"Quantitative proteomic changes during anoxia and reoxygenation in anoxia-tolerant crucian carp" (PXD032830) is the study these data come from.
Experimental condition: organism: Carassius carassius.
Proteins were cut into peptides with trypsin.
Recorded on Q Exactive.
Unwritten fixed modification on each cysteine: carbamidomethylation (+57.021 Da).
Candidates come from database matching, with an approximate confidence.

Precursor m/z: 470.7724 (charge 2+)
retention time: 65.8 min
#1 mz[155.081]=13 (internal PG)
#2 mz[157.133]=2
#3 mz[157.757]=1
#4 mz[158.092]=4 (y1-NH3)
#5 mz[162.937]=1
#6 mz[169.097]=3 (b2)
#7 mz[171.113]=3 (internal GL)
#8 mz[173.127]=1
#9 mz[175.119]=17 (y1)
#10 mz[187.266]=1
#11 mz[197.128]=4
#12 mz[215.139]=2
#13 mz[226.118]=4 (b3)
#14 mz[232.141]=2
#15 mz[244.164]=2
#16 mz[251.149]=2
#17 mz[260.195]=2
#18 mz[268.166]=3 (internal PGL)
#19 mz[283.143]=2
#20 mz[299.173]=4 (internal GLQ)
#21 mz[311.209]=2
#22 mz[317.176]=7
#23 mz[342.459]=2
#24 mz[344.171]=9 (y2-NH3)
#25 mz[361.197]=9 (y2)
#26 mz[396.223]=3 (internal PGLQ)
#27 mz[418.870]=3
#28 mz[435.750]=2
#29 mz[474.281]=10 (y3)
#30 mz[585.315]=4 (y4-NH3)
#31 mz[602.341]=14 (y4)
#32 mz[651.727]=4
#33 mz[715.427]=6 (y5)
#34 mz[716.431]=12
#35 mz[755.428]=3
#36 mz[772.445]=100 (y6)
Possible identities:
1. APGLQIWR (near certain, 99%)
Formula: C44H69N13O10 | Mass error: +1.3 ppm | Intensity explained: 78% | Bond coverage: 6 of 7 | Neutral mass: 939.530 Da | Order not shown by the fragments: A1-P2